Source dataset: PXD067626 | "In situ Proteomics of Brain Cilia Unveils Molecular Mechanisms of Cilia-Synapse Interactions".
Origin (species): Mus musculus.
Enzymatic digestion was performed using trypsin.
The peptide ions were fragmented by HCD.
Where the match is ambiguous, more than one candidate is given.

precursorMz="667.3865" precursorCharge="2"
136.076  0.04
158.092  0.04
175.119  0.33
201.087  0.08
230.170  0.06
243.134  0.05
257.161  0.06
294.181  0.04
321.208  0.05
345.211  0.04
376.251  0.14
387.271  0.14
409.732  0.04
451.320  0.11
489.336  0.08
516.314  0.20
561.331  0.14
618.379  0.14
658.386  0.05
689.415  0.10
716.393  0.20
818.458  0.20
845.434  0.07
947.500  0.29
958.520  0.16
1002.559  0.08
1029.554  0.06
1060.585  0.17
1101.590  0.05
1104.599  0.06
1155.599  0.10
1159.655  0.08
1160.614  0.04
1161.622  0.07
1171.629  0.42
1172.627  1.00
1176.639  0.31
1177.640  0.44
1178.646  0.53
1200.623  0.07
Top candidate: [TMTpro]-AIEAEELVR
Assignment confidence: 0.99
Not ruled out: nothing close
Theoretical neutral mass: 1332.7574 Da
Mass error: +0.8 ppm
Protein's organism: Mus musculus
Observed mass: 1332.758 Da
Peak labels:
158.092,y_1-NH3
175.119,y_1
257.161,y_2-NH3
376.251,b_1
387.271,y_3
489.336,b_2
516.314,y_4
618.379,b_3
658.386,precursor-H2O++
689.415,b_4
716.393,y_6
818.458,b_5
845.434,y_7
947.500,b_6
958.520,y_8
1060.585,b_7
1159.655,b_8